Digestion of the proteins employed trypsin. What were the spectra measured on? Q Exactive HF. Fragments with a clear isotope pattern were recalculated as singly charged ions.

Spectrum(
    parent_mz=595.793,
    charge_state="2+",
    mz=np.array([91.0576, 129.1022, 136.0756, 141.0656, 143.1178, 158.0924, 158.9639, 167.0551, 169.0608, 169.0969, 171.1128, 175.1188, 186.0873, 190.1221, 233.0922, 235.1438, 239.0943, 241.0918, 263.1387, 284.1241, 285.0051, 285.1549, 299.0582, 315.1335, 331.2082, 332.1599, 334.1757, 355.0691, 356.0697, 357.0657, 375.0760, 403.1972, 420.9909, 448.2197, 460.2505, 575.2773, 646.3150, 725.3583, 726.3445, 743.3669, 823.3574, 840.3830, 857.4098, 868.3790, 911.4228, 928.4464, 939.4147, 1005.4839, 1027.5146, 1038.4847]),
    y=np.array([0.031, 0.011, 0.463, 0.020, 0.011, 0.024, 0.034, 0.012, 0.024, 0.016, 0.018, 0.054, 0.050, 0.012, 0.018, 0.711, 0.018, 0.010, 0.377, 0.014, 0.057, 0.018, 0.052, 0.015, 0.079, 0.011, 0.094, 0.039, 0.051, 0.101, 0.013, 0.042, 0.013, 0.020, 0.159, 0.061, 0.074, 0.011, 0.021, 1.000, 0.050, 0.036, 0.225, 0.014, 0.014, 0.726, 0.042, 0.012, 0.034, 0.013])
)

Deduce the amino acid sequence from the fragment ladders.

From precursor m/z 595.793 and charge 2+, the neutral mass comes to 1189.571 Da.

y series, read from the C-terminus, starting from water plus a proton (19.018):
y1 175.1188: +156.1010 = R
y? 331.2082: +156.0894 = perhaps R, or G + V (order unknown)
y? 460.2505: +129.0423 = E
y? 575.2773: +115.0268 = D
y? 646.3150: +71.0377 = A
y? 743.3669: +97.0519 = P
y? 857.4098: +114.0429 = N
y? 928.4464: +71.0366 = A
y? 1027.5146: +99.0682 = V
From the final y ion to the full peptide (MH+): 163.06 = Y

Series: b; read from: N-terminus; start: a proton (1.007):
b2 263.1387: +262.1314 = perhaps V + Y (order unknown)
b3 334.1757: +71.0370 = A
b4 448.2197: +114.0440 = N

These steps get as far as YVANPADE(156.0894 Da)R, leaving the gaps open.

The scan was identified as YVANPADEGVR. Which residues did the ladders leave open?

The gap of 156.0894 is GV, calculated 156.090.
The peptide's calculated mass is 1189.573 Da.

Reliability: 99%
What each peak is:
175.1188  y(1)
331.2082  y(3)
460.2505  y(4)
575.2773  y(5)
646.3150  y(6)
743.3669  y(7)
857.4098  y(8)
928.4464  y(9)
1027.5146  y(10)
263.1387  b(2)
334.1757  b(3)
448.2197  b(4)
158.0924  y(1)-NH3
725.3583  y(7)-H2O
726.3445  y(7)-NH3
840.3830  y(8)-NH3
911.4228  y(9)-NH3
235.1438  a(2)
143.1178  internal-VA-CO
169.0969  internal-PA
171.1128  internal-VA
186.0873  internal-AN
284.1241  internal-PAD
285.1549  internal-VAN
136.0756  immonium Y